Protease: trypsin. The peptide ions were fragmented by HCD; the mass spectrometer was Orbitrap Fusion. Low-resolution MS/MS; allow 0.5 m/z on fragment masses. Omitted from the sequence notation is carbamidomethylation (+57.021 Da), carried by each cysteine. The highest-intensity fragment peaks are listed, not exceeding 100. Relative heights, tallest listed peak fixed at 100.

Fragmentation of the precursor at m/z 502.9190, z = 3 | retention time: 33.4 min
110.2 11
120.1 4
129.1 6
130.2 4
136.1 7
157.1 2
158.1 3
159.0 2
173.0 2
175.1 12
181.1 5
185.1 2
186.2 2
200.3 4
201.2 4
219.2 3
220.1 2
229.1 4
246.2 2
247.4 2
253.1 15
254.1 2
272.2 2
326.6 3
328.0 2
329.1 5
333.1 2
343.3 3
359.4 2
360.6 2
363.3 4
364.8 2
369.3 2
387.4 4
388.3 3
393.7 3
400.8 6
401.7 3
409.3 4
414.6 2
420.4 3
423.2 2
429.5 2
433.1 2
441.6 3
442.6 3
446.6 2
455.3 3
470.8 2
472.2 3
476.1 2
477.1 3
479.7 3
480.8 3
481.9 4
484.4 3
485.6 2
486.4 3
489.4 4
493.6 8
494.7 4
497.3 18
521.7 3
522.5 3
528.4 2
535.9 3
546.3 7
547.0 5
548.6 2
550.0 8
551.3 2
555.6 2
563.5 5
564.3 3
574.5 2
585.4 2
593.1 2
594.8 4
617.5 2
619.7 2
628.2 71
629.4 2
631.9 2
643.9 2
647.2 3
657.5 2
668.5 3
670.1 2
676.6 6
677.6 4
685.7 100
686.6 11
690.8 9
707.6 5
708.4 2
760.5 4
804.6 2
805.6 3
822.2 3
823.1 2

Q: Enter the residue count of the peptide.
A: Number of residues: 13.

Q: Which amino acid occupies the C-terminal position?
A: R, that is, arginine.

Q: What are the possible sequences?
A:
- HDYIRDGGAIYAR [0.99]

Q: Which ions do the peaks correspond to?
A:
- 175.1: y1
- 246.2: y2
- 409.3: y3
- 628.2: y11++
- 685.7: y12++
- 253.1: b2
- 550.0: b10++
- 497.3: precursor-H2O+++
- 110.2: imm(H)
- 136.1: imm(Y)

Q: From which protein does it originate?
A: Precorrin-8X methylmutase (KEC54_08360, A0AAX3WJI8), residues 5 to 17 (not unique: other genes encoding it, 1).

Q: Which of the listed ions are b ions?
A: b2 and b10.

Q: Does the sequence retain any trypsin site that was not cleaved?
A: 1, on the C-terminal side of R5.

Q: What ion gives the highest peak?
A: The peak at m/z 685.7 comes from y12++, that is, the last 12 residues (DYIRDGGAIYAR), charge 2+.